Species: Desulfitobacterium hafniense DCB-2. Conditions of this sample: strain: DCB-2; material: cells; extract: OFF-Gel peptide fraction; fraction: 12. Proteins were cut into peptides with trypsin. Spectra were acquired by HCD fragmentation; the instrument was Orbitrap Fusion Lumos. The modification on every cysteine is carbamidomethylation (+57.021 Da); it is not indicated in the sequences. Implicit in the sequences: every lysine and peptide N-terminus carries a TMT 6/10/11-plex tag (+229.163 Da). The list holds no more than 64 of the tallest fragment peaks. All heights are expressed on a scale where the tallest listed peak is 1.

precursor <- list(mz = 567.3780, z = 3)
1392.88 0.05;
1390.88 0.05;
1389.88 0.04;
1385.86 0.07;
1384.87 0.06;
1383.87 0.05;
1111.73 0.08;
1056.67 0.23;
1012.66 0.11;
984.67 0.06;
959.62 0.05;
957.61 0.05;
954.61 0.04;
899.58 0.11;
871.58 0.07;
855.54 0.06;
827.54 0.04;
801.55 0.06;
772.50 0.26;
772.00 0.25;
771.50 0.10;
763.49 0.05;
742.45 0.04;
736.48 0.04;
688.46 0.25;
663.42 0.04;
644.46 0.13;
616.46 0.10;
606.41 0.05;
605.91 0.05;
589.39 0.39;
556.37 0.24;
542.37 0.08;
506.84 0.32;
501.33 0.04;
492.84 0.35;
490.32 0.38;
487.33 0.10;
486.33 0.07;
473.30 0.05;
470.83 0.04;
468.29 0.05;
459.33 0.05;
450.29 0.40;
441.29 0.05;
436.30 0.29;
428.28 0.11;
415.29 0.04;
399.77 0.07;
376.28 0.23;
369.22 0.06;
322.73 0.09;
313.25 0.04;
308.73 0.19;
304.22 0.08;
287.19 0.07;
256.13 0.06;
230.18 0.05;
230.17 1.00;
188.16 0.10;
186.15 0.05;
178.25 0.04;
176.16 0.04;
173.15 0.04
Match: GKPGTIVVNK
Confidence in the match: near certain, 99%
Other contenders: nothing close
Modifications: only the fixed ones
Chemical formula: C69[13C]12H141N16[15N]3O19
Calculated monoisotopic mass: 1699.0965 Da
Error: +9.2 ppm
Backbone bonds with an ion: 9 of 9
From protein: Fumarate reductase/succinate dehydrogenase flavoprotein domain protein (Dhaf_0779, B8FWV7)
Protein's organism: Desulfitobacterium hafniense
Order not shown by the fragments: none
Marked peaks:
1392.88 0.05 unassigned;
1390.88 0.05 unassigned;
1389.88 0.04 unassigned;
1385.86 0.07 unassigned;
1384.87 0.06 unassigned;
1383.87 0.05 unassigned;
1111.73 0.08 b7;
1056.67 0.23 y8;
1012.66 0.11 b6;
984.67 0.06 a6;
959.62 0.05 y7;
957.61 0.05 unassigned;
954.61 0.04 unassigned;
899.58 0.11 b5;
871.58 0.07 a5;
855.54 0.06 unassigned;
827.54 0.04 unassigned;
801.55 0.06 y5;
772.50 0.26 unassigned;
772.00 0.25 unassigned;
771.50 0.10 unassigned;
763.49 0.05 unassigned;
742.45 0.04 unassigned;
736.48 0.04 unassigned;
688.46 0.25 y4;
663.42 0.04 unassigned;
644.46 0.13 b2;
616.46 0.10 a2;
606.41 0.05 b8++ isotope;
605.91 0.05 b8++;
589.39 0.39 y3;
556.37 0.24 b7++;
542.37 0.08 unassigned;
506.84 0.32 b6++;
501.33 0.04 unassigned;
492.84 0.35 unassigned;
490.32 0.38 y2;
487.33 0.10 unassigned;
486.33 0.07 unassigned;
473.30 0.05 y2-NH3;
470.83 0.04 unassigned;
468.29 0.05 PGTIV internal;
459.33 0.05 unassigned;
450.29 0.40 b5++;
441.29 0.05 b5-H2O++;
436.30 0.29 unassigned;
428.28 0.11 unassigned;
415.29 0.04 unassigned;
399.77 0.07 b4++;
376.28 0.23 y1;
369.22 0.06 PGTI internal;
322.73 0.09 b2++;
313.25 0.04 unassigned;
308.73 0.19 unassigned;
304.22 0.08 unassigned;
287.19 0.07 b1;
256.13 0.06 PGT internal;
230.18 0.05 unassigned;
230.17 1.00 tag ion;
188.16 0.10 unassigned;
186.15 0.05 unassigned;
178.25 0.04 unassigned;
176.16 0.04 unassigned;
173.15 0.04 unassigned